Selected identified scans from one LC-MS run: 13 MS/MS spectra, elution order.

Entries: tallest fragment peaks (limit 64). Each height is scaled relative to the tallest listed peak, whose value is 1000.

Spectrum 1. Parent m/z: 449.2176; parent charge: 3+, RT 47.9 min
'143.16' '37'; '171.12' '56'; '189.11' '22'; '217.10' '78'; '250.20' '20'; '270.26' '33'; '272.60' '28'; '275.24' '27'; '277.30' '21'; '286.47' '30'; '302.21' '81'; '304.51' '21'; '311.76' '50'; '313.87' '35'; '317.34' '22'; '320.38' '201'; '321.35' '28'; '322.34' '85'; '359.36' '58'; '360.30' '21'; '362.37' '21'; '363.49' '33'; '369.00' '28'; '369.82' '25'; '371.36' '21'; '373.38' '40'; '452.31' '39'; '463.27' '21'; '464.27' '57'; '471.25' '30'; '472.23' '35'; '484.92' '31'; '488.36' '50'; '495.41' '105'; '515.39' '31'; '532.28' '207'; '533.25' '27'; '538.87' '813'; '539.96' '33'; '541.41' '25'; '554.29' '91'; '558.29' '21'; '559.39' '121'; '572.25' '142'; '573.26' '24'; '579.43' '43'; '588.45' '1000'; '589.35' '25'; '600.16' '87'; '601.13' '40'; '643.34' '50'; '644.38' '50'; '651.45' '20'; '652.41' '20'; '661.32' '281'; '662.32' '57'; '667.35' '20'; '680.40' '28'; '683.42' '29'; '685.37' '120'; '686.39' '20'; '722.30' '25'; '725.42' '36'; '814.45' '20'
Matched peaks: {"661.32": "y5+", "532.28": "y4+", "572.25": "b5+", "685.37": "b6+", "554.29": "b5-H2O+", "600.16": "b10++", "322.34": "y5-H2O++", "662.32": "y5+ 13C", "471.25": "b4+", "275.24": "y2+", "533.25": "y4+ 13C", "573.26": "b5+ 13C", "686.39": "b6+ 13C", "814.45": "b7+", "667.35": "b6-H2O+"}
Assignment: AHDFTLEEQQK (99%)

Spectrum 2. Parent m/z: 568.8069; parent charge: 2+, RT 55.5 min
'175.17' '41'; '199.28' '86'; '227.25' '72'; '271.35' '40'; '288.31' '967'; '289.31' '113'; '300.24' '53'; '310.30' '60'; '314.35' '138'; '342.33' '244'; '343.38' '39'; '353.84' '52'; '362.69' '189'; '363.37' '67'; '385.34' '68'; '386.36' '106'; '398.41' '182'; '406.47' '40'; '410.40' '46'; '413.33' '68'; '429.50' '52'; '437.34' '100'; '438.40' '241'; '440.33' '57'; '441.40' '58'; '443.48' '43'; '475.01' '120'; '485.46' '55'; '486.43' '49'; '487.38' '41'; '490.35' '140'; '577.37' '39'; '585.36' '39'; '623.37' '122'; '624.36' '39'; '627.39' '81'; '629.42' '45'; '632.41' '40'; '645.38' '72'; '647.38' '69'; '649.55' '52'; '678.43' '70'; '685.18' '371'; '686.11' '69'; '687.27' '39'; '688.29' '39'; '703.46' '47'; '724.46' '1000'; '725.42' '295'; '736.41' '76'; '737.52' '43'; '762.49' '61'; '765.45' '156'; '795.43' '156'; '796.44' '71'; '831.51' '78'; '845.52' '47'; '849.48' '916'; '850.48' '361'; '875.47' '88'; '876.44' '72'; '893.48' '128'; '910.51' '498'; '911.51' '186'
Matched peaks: {"724.46": "y6+", "288.31": "y2+", "849.48": "b8+", "910.51": "y8+", "850.48": "b8+ 13C", "725.42": "y6+ 13C", "342.33": "b3+", "362.69": "y6++", "911.51": "y8+ 13C", "398.41": "y7++", "795.43": "y7+", "490.35": "y4+", "314.35": "a3+ or y5++", "893.48": "y8-NH3+", "386.36": "y3-NH3+", "199.28": "a2+", "627.39": "y5+", "831.51": "b8-H2O+", "227.25": "b2+", "796.44": "y7+ 13C", "647.38": "b6+", "413.33": "b4+", "629.42": "b6-H2O+", "175.17": "y1+", "271.35": "y2-NH3+"}
Assignment: ILDAPHSDLR (99%)

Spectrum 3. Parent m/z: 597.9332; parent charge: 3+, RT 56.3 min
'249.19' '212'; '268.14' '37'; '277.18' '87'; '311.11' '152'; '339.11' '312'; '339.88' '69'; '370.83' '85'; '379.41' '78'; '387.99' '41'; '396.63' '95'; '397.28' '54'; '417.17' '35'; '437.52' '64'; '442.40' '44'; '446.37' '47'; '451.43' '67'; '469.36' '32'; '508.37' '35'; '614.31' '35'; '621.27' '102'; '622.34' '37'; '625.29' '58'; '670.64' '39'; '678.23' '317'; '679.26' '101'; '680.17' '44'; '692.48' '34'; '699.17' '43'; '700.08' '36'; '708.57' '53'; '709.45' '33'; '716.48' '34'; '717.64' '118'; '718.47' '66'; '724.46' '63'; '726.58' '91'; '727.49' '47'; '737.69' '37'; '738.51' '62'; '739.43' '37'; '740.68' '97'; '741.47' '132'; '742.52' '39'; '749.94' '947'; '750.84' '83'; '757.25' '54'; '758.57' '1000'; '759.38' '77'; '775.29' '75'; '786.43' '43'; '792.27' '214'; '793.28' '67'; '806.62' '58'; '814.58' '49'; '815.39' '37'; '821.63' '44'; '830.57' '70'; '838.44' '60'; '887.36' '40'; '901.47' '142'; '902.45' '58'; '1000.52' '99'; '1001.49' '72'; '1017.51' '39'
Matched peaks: {"758.57": "y14++", "678.23": "y6+", "792.27": "y7+", "249.19": "a2+", "311.11": "y5++", "901.47": "b8+", "621.27": "y5+", "1000.52": "b9+", "396.63": "y7++", "277.18": "b2+", "775.29": "y7-NH3+", "1001.49": "b9+ 13C", "830.57": "b15++", "451.43": "b8++", "793.28": "y7+ 13C", "902.45": "b8+ 13C", "446.37": "y8++", "786.43": "b7+", "622.34": "y5+ 13C", "417.17": "y3+"}
Assignment: YITGHTLDVNGGM[Oxidation]HM[Oxidation]N (99%)

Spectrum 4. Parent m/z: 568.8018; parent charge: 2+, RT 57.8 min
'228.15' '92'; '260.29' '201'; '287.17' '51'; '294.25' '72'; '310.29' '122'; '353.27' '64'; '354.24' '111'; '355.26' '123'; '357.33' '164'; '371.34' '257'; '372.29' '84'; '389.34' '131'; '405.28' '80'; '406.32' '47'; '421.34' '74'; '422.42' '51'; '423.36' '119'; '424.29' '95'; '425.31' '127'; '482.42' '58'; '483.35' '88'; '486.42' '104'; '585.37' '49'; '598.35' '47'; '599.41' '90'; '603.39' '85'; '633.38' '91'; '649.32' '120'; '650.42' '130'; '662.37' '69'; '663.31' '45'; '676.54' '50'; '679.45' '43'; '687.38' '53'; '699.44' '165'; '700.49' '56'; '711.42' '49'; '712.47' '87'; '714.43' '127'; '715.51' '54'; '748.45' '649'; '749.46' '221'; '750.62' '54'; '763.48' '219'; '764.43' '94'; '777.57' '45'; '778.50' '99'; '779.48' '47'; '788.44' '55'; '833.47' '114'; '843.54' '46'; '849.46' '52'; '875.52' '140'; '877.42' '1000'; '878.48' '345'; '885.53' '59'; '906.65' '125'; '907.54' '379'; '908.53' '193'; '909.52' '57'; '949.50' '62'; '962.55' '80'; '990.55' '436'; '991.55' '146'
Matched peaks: {"877.42": "b7+", "748.45": "b6+", "990.55": "b8+", "878.48": "b7+ 13C", "749.46": "b6+ 13C", "260.29": "y2+", "991.55": "b8+ 13C", "389.34": "y3+", "714.43": "y6-H2O+", "833.47": "y7+", "633.38": "b5+", "603.39": "y5+", "962.55": "a8+", "405.28": "b3+", "849.46": "a7+", "287.17": "b2-NH3+", "585.37": "y5-H2O+"}
Assignment: FRTEVDELK (99%)

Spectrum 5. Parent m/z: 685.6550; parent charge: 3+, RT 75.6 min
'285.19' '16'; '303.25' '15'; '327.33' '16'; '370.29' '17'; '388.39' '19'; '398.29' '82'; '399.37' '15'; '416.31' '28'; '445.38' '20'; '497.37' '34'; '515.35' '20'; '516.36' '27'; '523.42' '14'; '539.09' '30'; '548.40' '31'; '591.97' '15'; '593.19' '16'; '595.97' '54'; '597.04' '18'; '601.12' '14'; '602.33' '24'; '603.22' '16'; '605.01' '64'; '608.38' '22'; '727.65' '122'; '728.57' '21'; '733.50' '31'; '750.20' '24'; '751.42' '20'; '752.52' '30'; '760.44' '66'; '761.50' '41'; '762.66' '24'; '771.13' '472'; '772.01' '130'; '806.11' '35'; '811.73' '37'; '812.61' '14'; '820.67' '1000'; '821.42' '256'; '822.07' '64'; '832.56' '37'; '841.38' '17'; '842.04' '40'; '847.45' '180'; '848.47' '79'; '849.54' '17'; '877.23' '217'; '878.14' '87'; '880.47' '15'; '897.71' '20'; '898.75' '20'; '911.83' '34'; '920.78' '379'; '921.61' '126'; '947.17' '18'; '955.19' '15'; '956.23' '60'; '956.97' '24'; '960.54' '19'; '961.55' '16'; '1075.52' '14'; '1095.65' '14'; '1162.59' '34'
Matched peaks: {"820.67": "y14++", "771.13": "y13++", "920.78": "y16++", "727.65": "y12++", "398.29": "b5-H2O+", "956.23": "y17++", "497.37": "b6-H2O+", "416.31": "b5+", "516.36": "y9++", "602.33": "b7+", "399.37": "b5-H2O+ 13C"}
Assignment: SGASIVSC[Carbamidomethyl]DM[Oxidation]TDEAALQKR (99%)

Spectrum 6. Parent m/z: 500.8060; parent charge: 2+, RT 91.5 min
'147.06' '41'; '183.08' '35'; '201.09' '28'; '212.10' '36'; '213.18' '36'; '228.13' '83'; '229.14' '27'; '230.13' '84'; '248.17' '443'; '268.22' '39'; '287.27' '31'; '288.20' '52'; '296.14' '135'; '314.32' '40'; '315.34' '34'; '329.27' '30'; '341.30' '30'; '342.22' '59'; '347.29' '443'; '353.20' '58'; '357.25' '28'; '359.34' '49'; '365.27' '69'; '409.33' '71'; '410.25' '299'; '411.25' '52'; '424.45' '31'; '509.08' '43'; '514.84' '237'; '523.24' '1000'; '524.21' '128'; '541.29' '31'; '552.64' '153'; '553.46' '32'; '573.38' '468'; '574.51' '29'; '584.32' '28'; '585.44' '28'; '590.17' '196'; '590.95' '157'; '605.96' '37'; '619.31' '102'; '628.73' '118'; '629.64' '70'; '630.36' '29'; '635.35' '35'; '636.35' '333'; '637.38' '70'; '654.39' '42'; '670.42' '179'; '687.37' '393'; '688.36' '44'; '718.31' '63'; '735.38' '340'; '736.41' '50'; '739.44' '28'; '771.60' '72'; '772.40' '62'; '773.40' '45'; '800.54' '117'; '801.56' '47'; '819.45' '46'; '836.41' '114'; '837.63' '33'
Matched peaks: {"523.24": "b5-H2O+", "573.38": "y5+", "248.17": "y2+", "347.29": "y3+", "687.37": "y6+", "735.38": "b7-H2O+", "636.35": "b6-H2O+", "410.25": "b4-H2O+", "670.42": "y6-NH3+", "296.14": "b3-H2O+", "524.21": "b5-H2O+ 13C", "800.54": "y7+", "836.41": "b8-H2O+", "230.13": "y2-H2O+", "801.56": "y7+ 13C", "688.36": "y6+ 13C", "654.39": "b6+", "147.06": "y1+", "314.32": "b3+", "183.08": "b2-H2O+", "541.29": "b5+", "329.27": "y3-H2O+", "574.51": "y5+ 13C", "201.09": "b2+"}
Assignment: EALNILVTK (99%)

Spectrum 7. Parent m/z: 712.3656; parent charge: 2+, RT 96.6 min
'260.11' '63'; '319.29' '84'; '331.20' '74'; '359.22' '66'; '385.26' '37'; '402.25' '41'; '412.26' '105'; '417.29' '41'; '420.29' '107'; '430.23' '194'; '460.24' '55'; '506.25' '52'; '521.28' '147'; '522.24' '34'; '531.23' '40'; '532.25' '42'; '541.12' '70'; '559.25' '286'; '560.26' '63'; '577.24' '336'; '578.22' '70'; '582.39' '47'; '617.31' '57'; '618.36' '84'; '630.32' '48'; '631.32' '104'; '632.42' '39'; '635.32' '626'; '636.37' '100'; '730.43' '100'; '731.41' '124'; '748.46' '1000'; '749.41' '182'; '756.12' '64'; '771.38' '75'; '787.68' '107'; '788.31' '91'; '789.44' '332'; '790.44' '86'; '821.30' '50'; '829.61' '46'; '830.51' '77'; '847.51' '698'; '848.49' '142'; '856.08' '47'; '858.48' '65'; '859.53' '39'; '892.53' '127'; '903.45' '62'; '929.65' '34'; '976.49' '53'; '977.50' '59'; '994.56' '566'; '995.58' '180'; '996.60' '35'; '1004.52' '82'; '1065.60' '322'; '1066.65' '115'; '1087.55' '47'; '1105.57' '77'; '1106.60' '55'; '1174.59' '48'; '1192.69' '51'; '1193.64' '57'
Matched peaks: {"748.46": "y7+", "847.51": "y8+", "635.32": "y6+", "994.56": "y9+", "577.24": "b6+", "789.44": "b8+", "1065.60": "y10+", "559.25": "b6-H2O+", "430.23": "b5+", "749.41": "y7+ 13C", "995.58": "y9+ 13C", "521.28": "y5+", "848.49": "y8+ 13C", "731.41": "y7-NH3+", "1066.65": "y10+ 13C", "420.29": "y4+", "412.26": "b5-H2O+", "631.32": "y12-H2O++", "636.37": "y6+ 13C", "730.43": "y7-H2O+", "790.44": "b8+ 13C", "618.36": "y6-NH3+", "319.29": "y3+", "1004.52": "b10+", "830.51": "y8-NH3+", "1105.57": "b11+", "771.38": "b8-H2O+", "331.20": "a4+", "578.22": "b6+ 13C", "359.22": "b4+", "260.11": "b3+", "903.45": "b9+", "977.50": "y9-NH3+", "617.31": "y6-H2O+", "1106.60": "b11+ 13C", "1192.69": "b12+", "1174.59": "b12-H2O+", "1087.55": "b11-H2O+", "522.24": "y5+ 13C"}
Assignment: SGDVAFVINTTSGR (99%)

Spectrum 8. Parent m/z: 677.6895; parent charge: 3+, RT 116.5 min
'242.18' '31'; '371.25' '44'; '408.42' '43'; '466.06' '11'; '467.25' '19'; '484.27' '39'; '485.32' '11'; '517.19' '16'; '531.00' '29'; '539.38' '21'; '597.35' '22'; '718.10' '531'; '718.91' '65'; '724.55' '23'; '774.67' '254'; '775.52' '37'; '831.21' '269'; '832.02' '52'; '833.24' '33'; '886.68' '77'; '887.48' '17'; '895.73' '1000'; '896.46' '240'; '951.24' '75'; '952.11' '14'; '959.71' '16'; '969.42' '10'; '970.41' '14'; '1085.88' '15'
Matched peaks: {"895.73": "y14++", "718.10": "y11++", "831.21": "y13++", "774.67": "y12++", "886.68": "y14-H2O++", "371.25": "b3+", "484.27": "b4+", "242.18": "b2+", "597.35": "b5+", "485.32": "b4+ 13C"}
Assignment: IQEIIPDYEDIREIER (90%)

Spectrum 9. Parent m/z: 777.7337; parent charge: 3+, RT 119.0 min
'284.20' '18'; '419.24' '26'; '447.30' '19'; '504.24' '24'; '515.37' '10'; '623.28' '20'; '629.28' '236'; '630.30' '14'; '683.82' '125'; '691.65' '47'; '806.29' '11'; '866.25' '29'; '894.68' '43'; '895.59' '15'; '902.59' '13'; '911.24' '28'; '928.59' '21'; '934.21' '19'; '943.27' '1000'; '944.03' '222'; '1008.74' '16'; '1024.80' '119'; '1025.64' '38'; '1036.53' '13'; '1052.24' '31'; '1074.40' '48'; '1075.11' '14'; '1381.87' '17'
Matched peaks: {"943.27": "y17++", "629.28": "y17+++", "683.82": "y18+++", "1024.80": "y18++", "1074.40": "y19++", "691.65": "y12++", "894.68": "y16++", "419.24": "a4+", "447.30": "b4+", "284.20": "b3+", "1381.87": "y12+", "515.37": "y4+"}
Assignment: IAVYPGSFDPITM[Oxidation]GHVDIINR (90%)

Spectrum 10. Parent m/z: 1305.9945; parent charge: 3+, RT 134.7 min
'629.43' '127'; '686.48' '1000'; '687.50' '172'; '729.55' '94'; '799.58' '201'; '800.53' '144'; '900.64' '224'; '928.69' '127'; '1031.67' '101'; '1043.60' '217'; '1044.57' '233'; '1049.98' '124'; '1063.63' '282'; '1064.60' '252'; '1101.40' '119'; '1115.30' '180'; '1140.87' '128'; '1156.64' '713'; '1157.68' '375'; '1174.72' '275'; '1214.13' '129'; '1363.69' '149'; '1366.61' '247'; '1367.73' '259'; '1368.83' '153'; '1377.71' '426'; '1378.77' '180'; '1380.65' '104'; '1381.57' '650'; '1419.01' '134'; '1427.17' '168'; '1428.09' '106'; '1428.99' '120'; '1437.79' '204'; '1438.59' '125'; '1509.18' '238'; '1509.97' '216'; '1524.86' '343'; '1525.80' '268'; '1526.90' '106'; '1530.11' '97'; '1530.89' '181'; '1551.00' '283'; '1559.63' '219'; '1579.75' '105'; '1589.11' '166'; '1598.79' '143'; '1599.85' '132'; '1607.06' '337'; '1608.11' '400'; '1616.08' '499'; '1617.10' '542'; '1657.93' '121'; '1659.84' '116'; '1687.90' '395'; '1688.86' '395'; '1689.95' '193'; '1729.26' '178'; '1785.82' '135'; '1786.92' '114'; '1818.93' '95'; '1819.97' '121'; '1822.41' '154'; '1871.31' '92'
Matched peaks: {"686.48": "y6+", "1156.64": "b10+", "1616.08": "b27++", "1377.71": "y12+", "1688.86": "y14+ 13C", "1687.90": "y14+", "1157.68": "b10+ 13C", "1524.86": "y13+", "1607.06": "b27-H2O++", "1063.63": "y9+", "1174.72": "y10-NH3+", "1525.80": "y13+ 13C", "900.64": "y8+", "1559.63": "y26++ or b26++", "1043.60": "b9+", "799.58": "y7+ or b7+", "1378.77": "y12+ 13C", "1115.30": "b19++", "687.50": "y6+ 13C", "1427.17": "b24++", "629.43": "b5+", "928.69": "b8+", "1657.93": "b14+", "1819.97": "y15+ 13C", "1380.65": "y23++", "1818.93": "y15+"}
Assignment: ITREELGEDLPLYQNVNLMYFDAQYTLPELAEK (90%)

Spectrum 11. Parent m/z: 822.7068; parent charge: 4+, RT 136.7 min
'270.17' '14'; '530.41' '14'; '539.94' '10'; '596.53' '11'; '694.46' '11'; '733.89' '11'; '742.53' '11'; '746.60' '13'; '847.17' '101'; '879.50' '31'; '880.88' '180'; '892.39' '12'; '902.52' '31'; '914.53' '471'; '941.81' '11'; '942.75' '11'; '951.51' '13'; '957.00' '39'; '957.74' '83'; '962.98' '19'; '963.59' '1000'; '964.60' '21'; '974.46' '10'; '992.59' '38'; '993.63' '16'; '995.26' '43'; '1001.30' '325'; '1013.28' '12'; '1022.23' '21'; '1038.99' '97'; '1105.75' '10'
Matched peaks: {"963.59": "y25+++", "914.53": "b17++ or y24+++", "1001.30": "y26+++", "880.88": "y15++ or y23+++", "847.17": "y22+++", "1038.99": "y27+++ or b28+++", "1022.23": "y18++"}
Assignment: SSLLFTTELPRPADLGEELLLIHDEILPR (90%)

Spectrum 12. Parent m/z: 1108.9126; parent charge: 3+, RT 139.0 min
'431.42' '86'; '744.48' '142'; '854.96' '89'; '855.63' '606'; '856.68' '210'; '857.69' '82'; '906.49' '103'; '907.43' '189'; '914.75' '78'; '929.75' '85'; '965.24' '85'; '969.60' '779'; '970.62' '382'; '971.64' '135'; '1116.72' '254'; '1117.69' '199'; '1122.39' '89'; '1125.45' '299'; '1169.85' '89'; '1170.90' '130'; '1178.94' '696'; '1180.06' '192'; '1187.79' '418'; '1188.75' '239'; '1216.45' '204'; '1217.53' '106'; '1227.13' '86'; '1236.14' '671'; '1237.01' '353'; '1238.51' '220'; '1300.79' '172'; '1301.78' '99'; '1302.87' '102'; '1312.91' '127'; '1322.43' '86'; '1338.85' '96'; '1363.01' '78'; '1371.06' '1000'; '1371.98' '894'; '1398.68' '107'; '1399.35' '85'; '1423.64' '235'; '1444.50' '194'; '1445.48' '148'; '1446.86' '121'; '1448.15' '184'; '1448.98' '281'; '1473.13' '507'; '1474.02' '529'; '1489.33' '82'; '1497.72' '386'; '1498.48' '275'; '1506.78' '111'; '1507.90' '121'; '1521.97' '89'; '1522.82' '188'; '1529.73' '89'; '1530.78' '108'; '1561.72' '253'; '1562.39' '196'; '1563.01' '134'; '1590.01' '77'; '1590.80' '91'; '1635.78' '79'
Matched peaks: {"969.60": "y10+", "1178.94": "b22++", "855.63": "y9+", "1187.79": "y12+", "1497.72": "b28++", "970.62": "y10+ 13C", "1116.72": "y11+", "1561.72": "b30++", "1188.75": "y12+ 13C", "856.68": "y9+ 13C", "1117.69": "y11+ 13C", "1448.15": "b27++", "1300.79": "y13+", "1398.68": "b26++", "1301.78": "y13+ 13C", "1169.85": "b22-H2O++ or y12-H2O+", "431.42": "y5+", "929.75": "b9+"}
Assignment: KVGFDVIGLSSEYAVAEQMLAFNPDLVVGAGK (90%)

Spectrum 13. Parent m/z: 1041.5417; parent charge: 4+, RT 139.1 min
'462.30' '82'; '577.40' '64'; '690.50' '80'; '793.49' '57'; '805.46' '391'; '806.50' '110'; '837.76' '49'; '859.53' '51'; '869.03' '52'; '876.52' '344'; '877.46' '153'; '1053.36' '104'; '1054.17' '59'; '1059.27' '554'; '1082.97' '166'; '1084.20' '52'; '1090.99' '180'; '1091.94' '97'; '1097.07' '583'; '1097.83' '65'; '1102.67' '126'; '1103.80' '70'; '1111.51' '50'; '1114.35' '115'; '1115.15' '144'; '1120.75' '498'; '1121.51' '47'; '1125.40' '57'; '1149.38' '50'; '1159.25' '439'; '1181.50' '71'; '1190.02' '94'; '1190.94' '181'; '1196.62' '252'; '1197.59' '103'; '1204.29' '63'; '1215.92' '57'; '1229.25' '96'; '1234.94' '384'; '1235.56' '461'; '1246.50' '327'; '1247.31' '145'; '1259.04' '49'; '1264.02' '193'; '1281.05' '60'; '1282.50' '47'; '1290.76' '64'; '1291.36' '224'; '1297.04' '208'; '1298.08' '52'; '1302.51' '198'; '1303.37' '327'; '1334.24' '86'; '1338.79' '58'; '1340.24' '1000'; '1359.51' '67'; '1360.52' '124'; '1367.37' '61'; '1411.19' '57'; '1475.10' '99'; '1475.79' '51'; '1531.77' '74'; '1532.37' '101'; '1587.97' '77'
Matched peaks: {"1059.27": "b28+++", "1120.75": "b30+++", "805.46": "y7+", "1234.94": "b33+++", "876.52": "y8+", "1246.50": "b22++", "1196.62": "b32+++", "1297.04": "b35+++", "1302.51": "b23++", "1264.02": "b34+++", "877.46": "y8+ 13C", "1102.67": "y10+", "806.50": "y7+ 13C", "1475.10": "b26++", "1190.02": "b21++", "462.30": "y4+", "690.50": "y6+", "1587.97": "b28++", "1103.80": "y10+ 13C", "577.40": "y5+", "1215.92": "y11+", "1125.40": "b20++", "859.53": "y8-NH3+", "1282.50": "b11+"}
Assignment: C[Carbamidomethyl]FDDPNIIHVAGSVEPIRDIEIINTELLLADLDSVEK (90%)

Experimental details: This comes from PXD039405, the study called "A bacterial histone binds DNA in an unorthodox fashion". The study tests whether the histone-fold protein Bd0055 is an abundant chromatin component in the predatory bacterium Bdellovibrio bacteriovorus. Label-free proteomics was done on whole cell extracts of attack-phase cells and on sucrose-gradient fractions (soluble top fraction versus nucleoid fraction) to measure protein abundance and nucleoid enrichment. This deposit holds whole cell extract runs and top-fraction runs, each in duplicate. Sample conditions: organism: Bdellovibrio bacteriovorus; material: cells; extract: sucrose gradient top fraction (soluble cytosolic proteins); method: LTQ Orbitrap Velos, CID, 120 min stepped gradient. Enzyme used for proteolysis: trypsin. Fragmentation | CID. Low-resolution MS/MS; allow 0.5 m/z on fragment masses.